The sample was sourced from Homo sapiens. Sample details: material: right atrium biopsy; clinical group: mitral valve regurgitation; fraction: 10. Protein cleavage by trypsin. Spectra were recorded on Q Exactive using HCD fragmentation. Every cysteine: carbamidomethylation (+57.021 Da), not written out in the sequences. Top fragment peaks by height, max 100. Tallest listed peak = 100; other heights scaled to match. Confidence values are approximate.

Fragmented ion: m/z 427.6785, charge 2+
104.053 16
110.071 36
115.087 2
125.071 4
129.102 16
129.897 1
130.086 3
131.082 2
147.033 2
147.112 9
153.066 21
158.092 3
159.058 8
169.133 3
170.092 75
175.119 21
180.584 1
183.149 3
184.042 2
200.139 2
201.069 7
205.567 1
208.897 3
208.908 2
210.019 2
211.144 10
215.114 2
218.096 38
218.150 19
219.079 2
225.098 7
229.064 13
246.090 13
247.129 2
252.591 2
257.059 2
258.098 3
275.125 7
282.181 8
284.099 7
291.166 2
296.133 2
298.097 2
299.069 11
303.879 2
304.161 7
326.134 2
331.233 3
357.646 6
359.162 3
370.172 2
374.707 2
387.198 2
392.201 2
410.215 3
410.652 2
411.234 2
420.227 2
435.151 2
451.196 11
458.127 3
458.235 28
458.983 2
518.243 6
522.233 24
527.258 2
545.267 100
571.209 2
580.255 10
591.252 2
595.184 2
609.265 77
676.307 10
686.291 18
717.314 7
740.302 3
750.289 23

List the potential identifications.
NMSAM[Oxidation]ER
Assignment confidence: 0.99

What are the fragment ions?
mz,ion
175.119,y1
304.161,y2
451.196,y3
522.233,y4
609.265,y5
740.302,y6
246.090,b2
158.092,y1-NH3
387.198,y3-CH4SO
458.235,y4-CH4SO
545.267,y5-CH4SO
591.252,y5-H2O
296.133,y5-H2O++
676.307,y6-CH4SO
229.064,b2-NH3
218.096,a2
435.151,internal-SAM[Oxidation]E
104.053,imm. M

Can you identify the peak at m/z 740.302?
m/z 740.302 represents y6, namely the last 6 residues (MSAMER), charge 1+.

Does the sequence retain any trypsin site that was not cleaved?
No missed sites.

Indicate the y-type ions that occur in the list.
y1, y2, y3, y4, y5 and y6.

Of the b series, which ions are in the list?
b2.